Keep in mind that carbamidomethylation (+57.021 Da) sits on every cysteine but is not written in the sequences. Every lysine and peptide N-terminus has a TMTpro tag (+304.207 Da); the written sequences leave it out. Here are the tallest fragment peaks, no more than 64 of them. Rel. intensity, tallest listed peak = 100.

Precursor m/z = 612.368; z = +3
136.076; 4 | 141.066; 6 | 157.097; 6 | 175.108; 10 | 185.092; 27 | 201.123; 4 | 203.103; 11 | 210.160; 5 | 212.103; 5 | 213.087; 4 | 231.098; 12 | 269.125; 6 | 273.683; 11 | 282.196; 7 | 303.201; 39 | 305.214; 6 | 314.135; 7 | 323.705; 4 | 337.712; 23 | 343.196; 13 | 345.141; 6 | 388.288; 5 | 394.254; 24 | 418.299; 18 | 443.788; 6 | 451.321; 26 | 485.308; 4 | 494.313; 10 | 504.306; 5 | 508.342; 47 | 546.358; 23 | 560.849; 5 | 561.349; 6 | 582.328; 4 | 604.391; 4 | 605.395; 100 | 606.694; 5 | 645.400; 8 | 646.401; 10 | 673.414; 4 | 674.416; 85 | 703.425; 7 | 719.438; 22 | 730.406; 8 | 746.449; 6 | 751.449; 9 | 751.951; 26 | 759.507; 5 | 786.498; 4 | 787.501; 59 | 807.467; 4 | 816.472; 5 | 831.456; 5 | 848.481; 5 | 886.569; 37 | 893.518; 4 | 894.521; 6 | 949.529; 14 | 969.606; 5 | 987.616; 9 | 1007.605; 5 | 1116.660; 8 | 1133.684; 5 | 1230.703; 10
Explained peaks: {"451.32": "y1", "508.34": "y2", "605.40": "y3", "303.20": "y3^2", "719.44": "y4", "848.48": "y5", "949.53": "y6", "418.30": "b1", "546.36": "b2", "674.42": "b3", "787.50": "b4", "886.57": "b5", "987.62": "b6", "1116.66": "b7", "1230.70": "b8", "831.46": "y5-17", "969.61": "b6-18", "759.51": "a4", "606.69": "prec-17^3", "201.12": "internal-VT", "203.10": "internal-TE-28", "212.10": "internal-NP", "213.09": "internal-TE-18", "231.10": "internal-TE", "269.13": "internal-NPG", "345.14": "internal-TEN", "305.21": "whole tag"}
Likeliest peptide: LQQLVTENPGK (99%)
Calculated mass: 1834.0809 Da
Intensity explained: 65%
Bonds covered: 10 of 10
From protein: Nucleotidyltransferase MB21D2 (Mb21d2, Q8C525)
Position in protein: 395-405
Neutral mass: 1834.082 Da
Order taken from the database: none

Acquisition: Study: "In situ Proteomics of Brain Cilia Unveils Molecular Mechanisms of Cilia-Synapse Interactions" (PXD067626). Organism of origin: Mus musculus. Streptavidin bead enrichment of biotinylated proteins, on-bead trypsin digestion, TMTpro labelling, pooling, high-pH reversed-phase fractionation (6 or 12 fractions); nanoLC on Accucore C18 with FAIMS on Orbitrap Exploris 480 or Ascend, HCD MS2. Sample conditions: extract: streptavidin-enriched biotinylated proteins; fraction: fraction 7. Proteins were proteolysed with trypsin. Fragmentation was done with HCD.